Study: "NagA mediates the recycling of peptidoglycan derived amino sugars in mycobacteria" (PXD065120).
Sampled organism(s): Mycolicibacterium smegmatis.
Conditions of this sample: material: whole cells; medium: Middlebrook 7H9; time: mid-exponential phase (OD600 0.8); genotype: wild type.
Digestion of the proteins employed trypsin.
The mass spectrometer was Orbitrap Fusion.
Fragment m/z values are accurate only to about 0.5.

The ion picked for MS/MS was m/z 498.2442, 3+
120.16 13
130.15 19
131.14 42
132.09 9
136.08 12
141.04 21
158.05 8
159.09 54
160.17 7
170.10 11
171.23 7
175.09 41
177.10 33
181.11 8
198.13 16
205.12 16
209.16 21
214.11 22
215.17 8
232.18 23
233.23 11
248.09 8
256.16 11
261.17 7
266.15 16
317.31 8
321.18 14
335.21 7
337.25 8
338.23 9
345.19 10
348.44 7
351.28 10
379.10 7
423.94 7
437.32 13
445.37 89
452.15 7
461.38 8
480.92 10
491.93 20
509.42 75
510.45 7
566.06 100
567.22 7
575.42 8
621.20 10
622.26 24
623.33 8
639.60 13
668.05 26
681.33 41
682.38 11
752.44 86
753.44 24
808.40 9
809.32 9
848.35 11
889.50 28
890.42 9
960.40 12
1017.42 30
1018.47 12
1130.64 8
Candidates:
1) GTGFLGAHADEVYR - 99%
Modifications: none
Formula: C66H97N19O21
Theoretical neutral mass: 1491.7106 Da
Precursor error: +0.1 ppm
From protein: Serine--tRNA ligase (serS, A0R638)
Peak assignments:
120.16 13 imm(F)
130.15 19 ?
131.14 42 a2+
132.09 9 ?
136.08 12 imm(Y)
141.04 21 b2-H2O+
158.05 8 y1-NH3+
159.09 54 b2+
160.17 7 ?
170.10 11 ?
171.23 7 ?
175.09 41 y1+
177.10 33 ?
181.11 8 ?
198.13 16 b3-H2O+
205.12 16 ?
209.16 21 ?
214.11 22 ?
215.17 8 ?
232.18 23 ?
233.23 11 ?
248.09 8 ?
256.16 11 ?
261.17 7 ?
266.15 16 ?
317.31 8 ?
321.18 14 y2-NH3+ or y8+++
335.21 7 a4+
337.25 8 ?
338.23 9 y2+
345.19 10 b4-H2O+
348.44 7 ?
351.28 10 ?
379.10 7 ?
423.94 7 ?
437.32 13 y3+
445.37 89 y7++
452.15 7 ?
461.38 8 ?
480.92 10 y8++
491.93 20 ?
509.42 75 y9++
510.45 7 ?
566.06 100 y10++ or y4+
567.22 7 ?
575.42 8 ?
621.20 10 ?
622.26 24 ?
623.33 8 ?
639.60 13 y11++
668.05 26 y12++
681.33 41 y5+
682.38 11 y5+ isotope
752.44 86 y6+
753.44 24 y6+ isotope
808.40 9 ?
809.32 9 ?
848.35 11 ?
889.50 28 y7+
890.42 9 y7+ isotope
960.40 12 y8+
1017.42 30 y9+
1018.47 12 y9+ isotope
1130.64 8 y10+